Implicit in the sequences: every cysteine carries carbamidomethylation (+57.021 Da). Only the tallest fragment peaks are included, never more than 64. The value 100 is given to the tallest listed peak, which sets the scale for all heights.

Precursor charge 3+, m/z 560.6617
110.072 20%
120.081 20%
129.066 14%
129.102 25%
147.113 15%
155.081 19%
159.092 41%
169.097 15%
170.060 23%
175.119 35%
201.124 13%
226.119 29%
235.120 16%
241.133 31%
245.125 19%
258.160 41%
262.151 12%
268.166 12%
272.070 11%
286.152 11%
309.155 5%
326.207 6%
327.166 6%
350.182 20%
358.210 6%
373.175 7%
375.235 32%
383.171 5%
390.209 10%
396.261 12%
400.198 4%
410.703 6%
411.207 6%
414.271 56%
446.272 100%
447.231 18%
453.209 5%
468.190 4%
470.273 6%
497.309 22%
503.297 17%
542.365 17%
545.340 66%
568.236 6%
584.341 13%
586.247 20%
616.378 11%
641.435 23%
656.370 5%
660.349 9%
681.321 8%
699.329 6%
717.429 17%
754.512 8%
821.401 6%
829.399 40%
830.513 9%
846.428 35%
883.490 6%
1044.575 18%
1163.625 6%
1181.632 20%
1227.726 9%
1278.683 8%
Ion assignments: 175.119 is y1; 375.235 is y3; 245.125 is y2-NH3; 169.097 is b2; 262.151 is y2; 268.166 is b3; 358.210 is y3-NH3
Possible identities:
  APVPASELLDAKILSR: probable, 90%
Modified residues: none
Molecular formula: C75H130N20O23
Calculated mass: 1678.9618 Da
Precursor error: +0.9 ppm
Share of listed intensity explained: 12%
Bond coverage: 5 of 15
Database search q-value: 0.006
Protein's organism: Mus musculus
Order taken from the database: A1-P2, P4-I13

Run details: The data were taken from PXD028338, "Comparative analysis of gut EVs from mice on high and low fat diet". Sample species: Mus musculus. Protease for the digest: trypsin. Recorded on Q Exactive HF.